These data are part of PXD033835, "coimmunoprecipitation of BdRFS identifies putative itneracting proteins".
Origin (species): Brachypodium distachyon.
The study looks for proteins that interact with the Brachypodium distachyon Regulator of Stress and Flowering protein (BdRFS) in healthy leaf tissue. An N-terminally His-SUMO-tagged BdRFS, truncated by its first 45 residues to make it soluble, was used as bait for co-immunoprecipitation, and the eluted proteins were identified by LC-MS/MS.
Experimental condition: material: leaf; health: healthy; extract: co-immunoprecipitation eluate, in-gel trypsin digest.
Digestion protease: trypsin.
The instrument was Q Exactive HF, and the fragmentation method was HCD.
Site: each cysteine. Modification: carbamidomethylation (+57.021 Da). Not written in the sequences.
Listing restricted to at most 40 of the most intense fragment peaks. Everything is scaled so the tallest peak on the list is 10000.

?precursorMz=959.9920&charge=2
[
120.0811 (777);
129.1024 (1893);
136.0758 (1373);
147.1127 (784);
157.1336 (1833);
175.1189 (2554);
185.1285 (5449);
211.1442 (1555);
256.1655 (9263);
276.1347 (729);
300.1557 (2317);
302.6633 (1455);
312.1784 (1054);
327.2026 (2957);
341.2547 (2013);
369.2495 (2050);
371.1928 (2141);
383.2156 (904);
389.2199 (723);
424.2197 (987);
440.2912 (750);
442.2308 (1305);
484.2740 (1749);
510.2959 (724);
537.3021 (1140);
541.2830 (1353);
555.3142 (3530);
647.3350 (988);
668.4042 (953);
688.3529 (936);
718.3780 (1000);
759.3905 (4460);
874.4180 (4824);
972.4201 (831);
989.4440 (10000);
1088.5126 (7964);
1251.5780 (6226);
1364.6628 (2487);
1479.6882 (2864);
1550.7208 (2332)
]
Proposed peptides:
1) LAALADLYVN(+0.98)DAFGTAHR | 0.99
PTMs: deamidation on N10
Elemental formula: C86H131N23O27
Theoretical neutral mass: 1917.9585 Da
Precursor error: +5.7 ppm
Explained intensity: 87%
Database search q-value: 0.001
Source protein: Phosphoglycerate kinase (LOC100831948, I1HI25)
Position in protein: 211-228
Neutral mass: 1917.969 Da
Fragment ions: 175.1189 (y1), 312.1784 (y2), 383.2156 (y3), 541.2830 (y5), 688.3529 (y6), 759.3905 (y7), 874.4180 (y8), 989.4440 (y9), 1088.5126 (y10), 1251.5780 (y11), 1364.6628 (y12), 1479.6882 (y13), 1550.7208 (y14), 185.1285 (b2), 256.1655 (b3), 369.2495 (b4), 440.2912 (b5), 555.3142 (b6), 668.4042 (b7), 972.4201 (y9-NH3), 537.3021 (b6-H2O), 157.1336 (a2), 341.2547 (a4), 276.1347 (internal-AFG), 300.1557 (internal-LAD), 327.2026 (internal-AALA), 371.1928 (internal-ALAD), 120.0811 (F immonium), 136.0758 (Y immonium)